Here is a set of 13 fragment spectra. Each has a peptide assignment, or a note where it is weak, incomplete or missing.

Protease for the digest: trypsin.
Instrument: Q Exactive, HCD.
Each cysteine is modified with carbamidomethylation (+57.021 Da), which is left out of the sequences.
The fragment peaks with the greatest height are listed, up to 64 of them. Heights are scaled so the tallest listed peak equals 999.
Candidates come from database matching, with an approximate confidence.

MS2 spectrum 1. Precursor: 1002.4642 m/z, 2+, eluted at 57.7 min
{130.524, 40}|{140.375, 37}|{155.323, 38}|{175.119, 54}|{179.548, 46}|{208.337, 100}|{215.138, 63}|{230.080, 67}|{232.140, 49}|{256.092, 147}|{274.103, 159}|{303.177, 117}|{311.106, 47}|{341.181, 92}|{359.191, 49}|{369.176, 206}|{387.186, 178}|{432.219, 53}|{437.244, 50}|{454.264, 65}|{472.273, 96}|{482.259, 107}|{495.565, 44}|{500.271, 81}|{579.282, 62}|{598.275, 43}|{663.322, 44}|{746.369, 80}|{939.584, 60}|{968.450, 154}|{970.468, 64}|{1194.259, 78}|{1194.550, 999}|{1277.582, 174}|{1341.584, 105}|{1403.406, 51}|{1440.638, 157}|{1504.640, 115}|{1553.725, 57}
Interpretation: N[+0.9840]GTLLYM[+15.9949]PEGNFAFEAGR, probability 95%
Matched intensity: 76% | Bonds covered: 11 of 17
Annotation: 1194.550 y11 | 369.176 b4-H2O | 387.186 b4 | 1277.582 y12-CH4SO | 274.103 b3 | 968.450 y9 | 256.092 b3-H2O | 303.177 y3 | 1504.640 y13 | 482.259 b5-H2O | 1341.584 y12 | 472.273 a5 | 500.271 b5 | 746.369 b7-CH4SO | 215.138 internal TL | 579.282 y5 | 1553.725 y14-CH4SO | 175.119 y1 | 432.219 y4 | 232.140 y2 | 359.191 a4 | 311.106 internal YM[+15.9949] | 663.322 b6

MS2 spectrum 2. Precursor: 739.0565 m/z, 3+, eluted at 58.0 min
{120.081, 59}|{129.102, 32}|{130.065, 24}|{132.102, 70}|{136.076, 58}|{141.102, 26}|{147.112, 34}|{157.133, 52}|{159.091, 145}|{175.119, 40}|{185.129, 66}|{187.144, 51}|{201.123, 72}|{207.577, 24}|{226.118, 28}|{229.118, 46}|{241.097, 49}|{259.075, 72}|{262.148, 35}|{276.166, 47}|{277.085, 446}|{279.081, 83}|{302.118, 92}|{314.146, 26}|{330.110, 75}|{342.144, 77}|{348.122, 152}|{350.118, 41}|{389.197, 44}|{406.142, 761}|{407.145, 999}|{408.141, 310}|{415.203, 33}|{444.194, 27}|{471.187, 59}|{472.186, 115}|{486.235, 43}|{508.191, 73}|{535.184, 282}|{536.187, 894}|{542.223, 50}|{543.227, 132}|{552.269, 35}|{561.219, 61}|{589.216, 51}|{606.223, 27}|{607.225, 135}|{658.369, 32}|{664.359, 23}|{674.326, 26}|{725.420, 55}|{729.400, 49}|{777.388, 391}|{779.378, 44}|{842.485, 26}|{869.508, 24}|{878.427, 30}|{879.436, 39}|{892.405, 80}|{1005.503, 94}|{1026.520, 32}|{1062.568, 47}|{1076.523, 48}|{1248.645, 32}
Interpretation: ALVEQLAPGM[+15.9949]LAIDPQFETR, probability 75%; else ALVEQLAP[+15.9949]GMLAIDPQFETR, probability 15%
The site of the modification is ambiguous.
Annotation, assuming the first: 777.388 y6 | 1005.503 y8 | 892.405 y7 | 185.129 b2 | 120.081 Imm-F | 725.420 b7 | 157.133 a2 | 1076.523 y9 | 276.166 y2 | 389.197 y6²⁺ | 175.119 y1 | 552.269 y4 | 1026.520 b10

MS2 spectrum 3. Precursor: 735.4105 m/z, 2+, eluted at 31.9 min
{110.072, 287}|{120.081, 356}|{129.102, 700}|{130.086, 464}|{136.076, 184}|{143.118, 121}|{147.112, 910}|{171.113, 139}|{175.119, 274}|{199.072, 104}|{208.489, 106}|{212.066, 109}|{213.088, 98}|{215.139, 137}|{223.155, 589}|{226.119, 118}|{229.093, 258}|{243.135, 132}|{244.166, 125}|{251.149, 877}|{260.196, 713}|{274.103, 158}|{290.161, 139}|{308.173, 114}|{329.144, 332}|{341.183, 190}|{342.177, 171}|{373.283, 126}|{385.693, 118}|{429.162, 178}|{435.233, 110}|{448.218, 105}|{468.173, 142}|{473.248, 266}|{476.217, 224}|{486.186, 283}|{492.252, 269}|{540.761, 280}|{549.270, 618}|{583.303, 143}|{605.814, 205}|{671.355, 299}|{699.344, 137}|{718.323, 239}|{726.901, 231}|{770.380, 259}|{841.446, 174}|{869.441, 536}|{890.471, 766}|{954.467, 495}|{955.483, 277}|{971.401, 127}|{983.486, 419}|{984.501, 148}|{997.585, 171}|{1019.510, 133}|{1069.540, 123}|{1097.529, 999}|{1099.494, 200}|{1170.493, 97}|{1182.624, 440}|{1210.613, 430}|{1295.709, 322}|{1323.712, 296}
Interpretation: STQRPEAVNNLLK, probability 99%
Matched intensity: 54% | Bonds covered: 8 of 12
Annotation: 1097.529 b10 | 147.112 y1 | 260.196 y2 | 129.102 y1-H2O | 549.270 b10²⁺ | 869.441 b8 | 130.086 y1-NH3 | 1182.624 a11 | 1210.613 b11 | 983.486 b9 | 1295.709 a12 | 1323.712 b12 | 540.761 b10-NH3²⁺ | 492.252 b9²⁺ | 473.248 b4 | 770.380 b7 | 229.093 internal NN | 726.901 prec-NH3²⁺ | 605.814 b11²⁺ | 997.585 y9 | 342.177 internal NNL | 171.113 internal AV | 699.344 b6 | 373.283 y3 | 1069.540 a10 | 143.118 internal AV-CO | 385.693 b7²⁺ | 435.233 b8²⁺

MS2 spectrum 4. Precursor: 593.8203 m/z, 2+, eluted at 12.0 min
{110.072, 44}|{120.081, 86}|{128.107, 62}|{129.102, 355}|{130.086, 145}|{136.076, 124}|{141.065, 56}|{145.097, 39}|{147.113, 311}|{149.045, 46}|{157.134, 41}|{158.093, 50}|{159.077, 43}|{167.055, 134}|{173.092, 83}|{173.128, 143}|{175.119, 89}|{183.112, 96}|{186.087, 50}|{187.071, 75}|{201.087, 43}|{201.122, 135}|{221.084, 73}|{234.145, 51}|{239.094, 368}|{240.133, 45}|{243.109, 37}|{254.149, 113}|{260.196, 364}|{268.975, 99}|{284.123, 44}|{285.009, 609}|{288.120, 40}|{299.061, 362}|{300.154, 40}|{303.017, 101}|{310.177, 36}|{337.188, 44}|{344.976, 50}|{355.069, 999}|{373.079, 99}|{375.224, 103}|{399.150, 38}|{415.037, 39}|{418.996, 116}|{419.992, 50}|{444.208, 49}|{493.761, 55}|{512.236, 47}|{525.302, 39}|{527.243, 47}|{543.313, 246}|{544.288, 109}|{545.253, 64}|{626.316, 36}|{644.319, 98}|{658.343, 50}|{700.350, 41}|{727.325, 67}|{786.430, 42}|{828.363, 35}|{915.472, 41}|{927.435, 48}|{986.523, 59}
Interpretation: VTAEKDPAN[+0.9840]LK, probability 99%
Matched intensity: 37% | Bonds covered: 9 of 10
Annotation: 260.196 y2 | 129.102 y1-H2O | 147.113 y1 | 543.313 y5 | 130.086 y1-NH3 | 173.128 a2 | 201.122 b2 | 254.149 b3-H2O | 544.288 y10²⁺ | 375.224 y3 | 644.319 b6 | 183.112 b2-H2O | 986.523 y9 | 493.761 y9²⁺ | 658.343 y6 | 444.208 internal AEKD | 927.435 b9 | 284.123 internal DPA | 786.430 y7 | 915.472 y8 | 300.154 internal AN[+0.9840]L | 399.150 internal DPAN[+0.9840] | 626.316 b6-H2O

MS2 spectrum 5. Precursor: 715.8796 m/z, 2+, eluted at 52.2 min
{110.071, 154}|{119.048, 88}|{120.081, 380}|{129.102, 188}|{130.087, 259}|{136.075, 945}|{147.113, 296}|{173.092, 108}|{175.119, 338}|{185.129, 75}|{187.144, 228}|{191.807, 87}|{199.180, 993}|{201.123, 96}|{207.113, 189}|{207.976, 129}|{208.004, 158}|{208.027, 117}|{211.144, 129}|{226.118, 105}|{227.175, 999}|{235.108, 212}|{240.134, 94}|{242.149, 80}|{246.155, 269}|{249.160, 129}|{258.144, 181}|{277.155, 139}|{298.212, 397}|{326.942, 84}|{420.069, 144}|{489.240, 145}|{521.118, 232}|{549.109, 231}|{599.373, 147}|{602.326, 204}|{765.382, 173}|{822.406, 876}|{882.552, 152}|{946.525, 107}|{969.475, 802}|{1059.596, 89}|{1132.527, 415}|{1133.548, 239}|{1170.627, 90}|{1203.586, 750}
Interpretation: ILAYFGYLNEAR via the M+1 peak, probability 99%
Matched intensity: 68% | Bonds covered: 9 of 11
Annotation: 227.175 b2 | 199.180 a2 | 136.075 Imm-Y | 822.406 y7 | 969.475 y8 | 1203.586 y10 | 1132.527 y9 | 298.212 b3 | 120.081 Imm-F | 175.119 y1 | 246.155 y2 | 235.108 internal AY | 602.326 y5 | 207.113 internal AY-CO | 765.382 y6 | 489.240 y4 | 277.155 internal YL | 249.160 internal YL-CO | 185.129 internal LA

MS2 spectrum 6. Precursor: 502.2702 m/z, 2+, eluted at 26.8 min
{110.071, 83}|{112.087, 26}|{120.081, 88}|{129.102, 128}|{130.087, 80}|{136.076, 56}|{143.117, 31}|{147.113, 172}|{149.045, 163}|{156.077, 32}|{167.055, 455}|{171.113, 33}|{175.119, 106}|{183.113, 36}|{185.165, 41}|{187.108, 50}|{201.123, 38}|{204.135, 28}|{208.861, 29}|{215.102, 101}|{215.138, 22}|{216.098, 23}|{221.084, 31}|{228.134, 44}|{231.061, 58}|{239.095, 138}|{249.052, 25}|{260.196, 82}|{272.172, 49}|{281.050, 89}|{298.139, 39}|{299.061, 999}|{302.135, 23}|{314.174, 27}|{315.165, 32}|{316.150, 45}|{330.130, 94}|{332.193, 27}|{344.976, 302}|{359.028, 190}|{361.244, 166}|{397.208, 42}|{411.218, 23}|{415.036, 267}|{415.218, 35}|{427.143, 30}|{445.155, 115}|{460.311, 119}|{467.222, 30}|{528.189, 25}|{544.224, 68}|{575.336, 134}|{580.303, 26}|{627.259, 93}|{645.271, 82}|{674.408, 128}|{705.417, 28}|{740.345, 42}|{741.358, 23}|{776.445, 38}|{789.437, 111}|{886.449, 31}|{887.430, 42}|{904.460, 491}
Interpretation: VN[+0.9840]DVDVTIK, probability 99%
Matched intensity: 36% | Bonds covered: 8 of 8
Annotation: 904.460 y8 | 147.113 y1 | 361.244 y3 | 575.336 y5 | 674.408 y6 | 129.102 y1-H2O | 460.311 y4 | 445.155 internal N[+0.9840]DVD | 789.437 y7 | 215.102 b2 | 330.130 b3 | 260.196 y2 | 130.087 y1-NH3 | 544.224 b5 | 187.108 a2 | 316.150 internal DVT | 887.430 y8-NH3 | 298.139 internal DVT-H2O | 415.218 internal VDVT | 886.449 y8-H2O | 302.135 a3

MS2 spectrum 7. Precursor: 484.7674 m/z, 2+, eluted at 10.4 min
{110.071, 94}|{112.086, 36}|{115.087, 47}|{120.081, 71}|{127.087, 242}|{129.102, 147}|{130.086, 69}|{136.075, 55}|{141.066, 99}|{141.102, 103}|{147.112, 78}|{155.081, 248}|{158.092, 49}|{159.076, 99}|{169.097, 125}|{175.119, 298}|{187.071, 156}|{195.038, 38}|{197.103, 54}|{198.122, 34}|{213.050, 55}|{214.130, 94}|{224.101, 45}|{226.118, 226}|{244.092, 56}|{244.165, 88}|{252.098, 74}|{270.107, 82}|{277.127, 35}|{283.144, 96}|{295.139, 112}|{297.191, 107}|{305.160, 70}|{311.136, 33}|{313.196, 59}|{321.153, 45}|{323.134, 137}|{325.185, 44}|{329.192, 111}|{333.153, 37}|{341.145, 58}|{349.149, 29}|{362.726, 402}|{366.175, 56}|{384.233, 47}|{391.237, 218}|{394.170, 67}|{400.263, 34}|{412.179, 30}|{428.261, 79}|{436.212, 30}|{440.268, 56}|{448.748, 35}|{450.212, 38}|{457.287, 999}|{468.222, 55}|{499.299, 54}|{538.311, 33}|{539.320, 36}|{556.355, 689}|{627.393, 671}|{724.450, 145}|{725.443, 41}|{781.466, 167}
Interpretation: ADGPAVGRPK via the M+1 peak, probability 90%
Matched intensity: 72% | Bonds covered: 9 of 9
Annotation: 457.287 y4 | 556.355 y5 | 627.393 y6 | 362.726 y7²⁺ | 155.081 internal GP | 127.087 internal GP-CO | 226.118 internal GPA | 391.237 y8²⁺ | 781.466 y8 | 187.071 b2 | 129.102 y1-H2O | 724.450 y7 | 323.134 b4-H2O | 169.097 internal PA | 141.102 internal PA-CO | 159.076 a2 | 214.130 internal GR | 244.165 y2 | 270.107 internal DGP | 147.112 y1 | 130.086 y1-NH3 | 394.170 b5-H2O | 313.196 internal VGR | 341.145 b4 | 244.092 b3 | 384.233 internal AVGR | 325.185 internal GPAV | 112.086 Imm-R-NH3 | 448.748 y9²⁺ | 400.263 y3 | 412.179 b5

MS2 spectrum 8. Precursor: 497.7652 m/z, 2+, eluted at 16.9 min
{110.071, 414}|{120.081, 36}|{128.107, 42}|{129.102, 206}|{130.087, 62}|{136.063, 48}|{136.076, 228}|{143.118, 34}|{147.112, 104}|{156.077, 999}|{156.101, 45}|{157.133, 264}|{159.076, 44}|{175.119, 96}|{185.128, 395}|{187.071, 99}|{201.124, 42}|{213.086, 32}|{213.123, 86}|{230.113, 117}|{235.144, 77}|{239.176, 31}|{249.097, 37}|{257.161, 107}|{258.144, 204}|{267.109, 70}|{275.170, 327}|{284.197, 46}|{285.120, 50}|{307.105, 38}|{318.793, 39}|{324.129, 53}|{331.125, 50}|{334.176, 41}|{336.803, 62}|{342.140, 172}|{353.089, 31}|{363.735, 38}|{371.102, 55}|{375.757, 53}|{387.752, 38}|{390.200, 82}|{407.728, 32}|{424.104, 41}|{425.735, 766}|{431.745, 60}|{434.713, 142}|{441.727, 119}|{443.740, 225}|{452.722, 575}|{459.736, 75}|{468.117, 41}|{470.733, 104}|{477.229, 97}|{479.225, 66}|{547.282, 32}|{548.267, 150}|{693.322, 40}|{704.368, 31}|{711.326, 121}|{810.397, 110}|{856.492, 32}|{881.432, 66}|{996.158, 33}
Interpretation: IAVYASN[+0.9840]QK, probability 99%
Matched intensity: 35% | Bonds covered: 8 of 8
Annotation: 185.128 b2 | 275.170 y2 | 157.133 a2 | 136.076 Imm-Y | 129.102 y1-H2O | 258.144 y2-NH3 | 548.267 y5 | 711.326 y6 | 230.113 y4-H2O²⁺ | 810.397 y7 | 257.161 y2-H2O | 147.112 y1 | 477.229 y4 | 390.200 y3 | 881.432 y8 | 130.087 y1-NH3 | 331.125 internal SN[+0.9840]Q | 284.197 b3 | 334.176 internal AVY | 693.322 y6-H2O

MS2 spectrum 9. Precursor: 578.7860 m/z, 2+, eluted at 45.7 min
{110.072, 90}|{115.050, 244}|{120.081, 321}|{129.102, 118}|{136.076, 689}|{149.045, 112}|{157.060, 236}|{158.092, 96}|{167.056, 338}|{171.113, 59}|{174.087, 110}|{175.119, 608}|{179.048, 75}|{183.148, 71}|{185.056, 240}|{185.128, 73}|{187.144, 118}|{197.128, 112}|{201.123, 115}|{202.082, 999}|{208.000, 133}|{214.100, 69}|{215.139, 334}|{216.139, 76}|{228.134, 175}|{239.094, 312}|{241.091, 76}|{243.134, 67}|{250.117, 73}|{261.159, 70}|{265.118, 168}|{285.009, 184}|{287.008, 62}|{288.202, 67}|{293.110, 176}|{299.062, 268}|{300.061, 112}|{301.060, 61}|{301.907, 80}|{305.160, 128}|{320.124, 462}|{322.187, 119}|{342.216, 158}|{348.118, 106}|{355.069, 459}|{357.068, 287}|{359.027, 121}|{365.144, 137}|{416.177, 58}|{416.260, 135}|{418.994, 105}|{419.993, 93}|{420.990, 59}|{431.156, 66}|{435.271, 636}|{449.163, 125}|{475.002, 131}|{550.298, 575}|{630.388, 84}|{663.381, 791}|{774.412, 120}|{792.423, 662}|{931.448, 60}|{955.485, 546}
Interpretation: SNYEIDLFR, probability 99%
Matched intensity: 57% | Bonds covered: 7 of 8
Annotation: 202.082 b2 | 663.381 y5 | 136.076 Imm-Y | 792.423 y6 | 435.271 y3 | 175.119 y1 | 550.298 y4 | 955.485 y7 | 215.139 internal EI-CO | 120.081 Imm-F | 185.056 b2-NH3 | 293.110 internal YE | 265.118 internal YE-CO | 365.144 b3 | 305.160 y2-NH3 | 774.412 y6-H2O | 322.187 y2 | 174.087 a2 | 348.118 b3-NH3 | 158.092 y1-NH3 | 261.159 internal LF | 243.134 internal EI

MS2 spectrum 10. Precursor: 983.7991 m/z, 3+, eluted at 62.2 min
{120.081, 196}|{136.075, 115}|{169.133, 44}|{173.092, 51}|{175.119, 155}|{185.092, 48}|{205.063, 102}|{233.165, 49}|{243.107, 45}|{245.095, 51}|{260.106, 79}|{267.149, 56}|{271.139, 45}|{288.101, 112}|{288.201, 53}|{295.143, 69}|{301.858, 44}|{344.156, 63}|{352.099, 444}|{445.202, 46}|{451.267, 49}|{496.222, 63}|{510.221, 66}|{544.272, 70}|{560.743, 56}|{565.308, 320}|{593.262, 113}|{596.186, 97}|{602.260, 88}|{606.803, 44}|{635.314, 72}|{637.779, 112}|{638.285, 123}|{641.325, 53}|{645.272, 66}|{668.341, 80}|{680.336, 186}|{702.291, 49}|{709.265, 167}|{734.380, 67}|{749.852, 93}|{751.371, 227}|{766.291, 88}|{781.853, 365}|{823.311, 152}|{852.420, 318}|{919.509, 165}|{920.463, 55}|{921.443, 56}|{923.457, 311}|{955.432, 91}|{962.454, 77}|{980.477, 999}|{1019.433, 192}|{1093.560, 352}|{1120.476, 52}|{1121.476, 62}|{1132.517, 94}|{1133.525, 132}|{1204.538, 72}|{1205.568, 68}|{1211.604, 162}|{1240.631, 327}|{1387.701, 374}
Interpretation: M[+31.9898]GMPM[+15.9949]LGGPVTTAGNVFFIGATADNYLR, probability 65%; else MGM[+31.9898]PM[+15.9949]LGGPVTTAGNVFFIGATADNYLR, probability 15%
The site of the modification is ambiguous.
Annotation, assuming the first: 980.477 y9 | 352.099 b3 | 1387.701 y12 | 1093.560 y10 | 1240.631 y11 | 565.308 y4 | 852.420 y7 | 923.457 y8 | 751.371 y6 | 120.081 Imm-F | 1019.433 b10 | 680.336 y5 | 709.265 b6 | 175.119 y1 | 823.311 b8 | 136.075 Imm-Y | 596.186 b5 | 955.432 b10-CH4SO | 766.291 b7 | 295.143 internal FF | 645.272 b6-CH4SO | 344.156 internal TAGN | 1121.476 b11 M+1 | 267.149 internal FF-CO | 288.201 y2 | 1120.476 b11 | 173.092 internal TA | 245.095 internal PM[+15.9949] | 451.267 y3 | 702.291 b7-CH4SO | 243.107 internal AGN | 271.139 internal GNV

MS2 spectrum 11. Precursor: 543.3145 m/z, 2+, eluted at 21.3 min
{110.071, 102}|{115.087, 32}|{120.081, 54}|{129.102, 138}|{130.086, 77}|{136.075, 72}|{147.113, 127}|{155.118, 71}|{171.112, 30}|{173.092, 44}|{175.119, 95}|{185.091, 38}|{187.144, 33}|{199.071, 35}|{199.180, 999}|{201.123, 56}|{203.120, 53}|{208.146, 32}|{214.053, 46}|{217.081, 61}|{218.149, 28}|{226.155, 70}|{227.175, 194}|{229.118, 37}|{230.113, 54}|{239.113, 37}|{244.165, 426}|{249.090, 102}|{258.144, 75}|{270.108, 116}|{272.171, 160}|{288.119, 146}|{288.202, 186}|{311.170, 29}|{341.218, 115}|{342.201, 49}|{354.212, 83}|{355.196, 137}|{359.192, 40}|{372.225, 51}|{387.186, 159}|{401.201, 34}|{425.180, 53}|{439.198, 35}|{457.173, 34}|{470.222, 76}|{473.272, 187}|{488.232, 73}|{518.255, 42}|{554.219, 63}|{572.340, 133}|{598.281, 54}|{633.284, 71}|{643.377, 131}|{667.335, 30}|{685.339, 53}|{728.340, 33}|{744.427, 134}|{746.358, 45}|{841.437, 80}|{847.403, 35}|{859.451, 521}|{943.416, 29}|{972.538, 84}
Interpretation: IIDTAVTQPK, probability 99%
Matched intensity: 67% | Bonds covered: 9 of 9
Annotation: 199.180 a2 | 859.451 y8 | 244.165 y2 | 227.175 b2 | 473.272 y4 | 387.186 internal DTAV | 288.119 internal DTA | 129.102 y1-H2O | 355.196 y3-NH3 | 744.427 y7 | 572.340 y5 | 643.377 y6 | 147.113 y1 | 270.108 internal DTA-H2O | 972.538 y9 | 354.212 y3-H2O | 841.437 y8-H2O | 130.086 y1-NH3 | 226.155 y2-H2O | 217.081 internal DT | 201.123 internal VT | 230.113 internal TQ | 372.225 y3 | 342.201 b3 | 173.092 internal TA | 229.118 internal ID | 199.071 internal DT-H2O | 401.201 internal IDTA | 171.112 internal AV

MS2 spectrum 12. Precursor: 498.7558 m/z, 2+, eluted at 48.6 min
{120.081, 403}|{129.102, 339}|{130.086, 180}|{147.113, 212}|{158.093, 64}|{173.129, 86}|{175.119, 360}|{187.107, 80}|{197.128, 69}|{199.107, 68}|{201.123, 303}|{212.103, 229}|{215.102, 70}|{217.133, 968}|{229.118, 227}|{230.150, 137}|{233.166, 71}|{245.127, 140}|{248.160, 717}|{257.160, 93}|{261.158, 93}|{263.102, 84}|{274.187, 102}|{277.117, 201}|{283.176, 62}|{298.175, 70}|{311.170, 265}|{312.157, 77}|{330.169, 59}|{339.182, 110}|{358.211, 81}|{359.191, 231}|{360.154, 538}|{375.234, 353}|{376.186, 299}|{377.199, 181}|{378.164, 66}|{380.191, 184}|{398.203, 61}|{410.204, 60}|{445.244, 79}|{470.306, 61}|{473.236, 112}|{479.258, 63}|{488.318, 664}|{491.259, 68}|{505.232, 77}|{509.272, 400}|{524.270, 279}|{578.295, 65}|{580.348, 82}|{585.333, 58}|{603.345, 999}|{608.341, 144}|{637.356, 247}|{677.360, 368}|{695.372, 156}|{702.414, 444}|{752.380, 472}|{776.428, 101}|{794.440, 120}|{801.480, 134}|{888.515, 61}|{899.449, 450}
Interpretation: PFDLFETK, probability 99%
Matched intensity: 44% | Bonds covered: 7 of 7
Annotation: 217.133 a2 | 248.160 y2 | 360.154 b3 | 752.380 y6 | 899.449 y7 | 120.081 Imm-F | 129.102 y1-H2O | 376.186 internal FDL | 524.270 y4 | 637.356 y5 | 359.191 y3-H2O | 147.113 y1 | 377.199 y3 | 130.086 y1-NH3 | 245.127 b2 | 230.150 y2-H2O | 473.236 b4 | 445.244 a4 | 378.164 internal FET

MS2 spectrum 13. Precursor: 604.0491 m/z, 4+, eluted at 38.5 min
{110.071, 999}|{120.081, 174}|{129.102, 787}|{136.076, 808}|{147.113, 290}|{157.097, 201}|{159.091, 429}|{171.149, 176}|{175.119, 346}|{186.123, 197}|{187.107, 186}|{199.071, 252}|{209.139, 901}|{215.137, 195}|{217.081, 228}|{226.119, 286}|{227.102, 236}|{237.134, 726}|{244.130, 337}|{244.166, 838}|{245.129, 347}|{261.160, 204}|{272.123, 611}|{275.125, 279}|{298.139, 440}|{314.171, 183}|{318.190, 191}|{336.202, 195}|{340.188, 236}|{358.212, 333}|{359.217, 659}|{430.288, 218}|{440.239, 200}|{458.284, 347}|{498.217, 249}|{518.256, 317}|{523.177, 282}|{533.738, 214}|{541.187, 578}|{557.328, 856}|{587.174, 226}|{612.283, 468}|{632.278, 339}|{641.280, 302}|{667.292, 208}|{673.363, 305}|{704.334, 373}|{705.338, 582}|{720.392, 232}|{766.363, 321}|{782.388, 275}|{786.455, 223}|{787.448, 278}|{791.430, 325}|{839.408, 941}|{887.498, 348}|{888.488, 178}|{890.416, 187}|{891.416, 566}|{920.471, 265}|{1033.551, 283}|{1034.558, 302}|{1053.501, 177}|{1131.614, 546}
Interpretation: HHQTYVNN[+0.9840]ANTVLEAYPELAK, probability 55%; else HHQTYVN[+0.9840]NANTVLEAYPELAK, probability 45%
The site of the modification is ambiguous.
Annotation, assuming the first: 110.071 Imm-H | 557.328 y5 | 136.076 Imm-Y | 129.102 y1-H2O | 632.278 b11-H2O²⁺ | 791.430 y7 | 766.363 b6 | 641.280 b11²⁺ | 1034.558 y9 M+1 | 147.113 y1 | 1033.551 y9 | 275.125 b2 | 920.471 y8 | 498.217 b8²⁺ | 340.188 internal PEL | 720.392 y6 | 533.738 b9²⁺ | 667.292 b5 | 314.171 internal LEA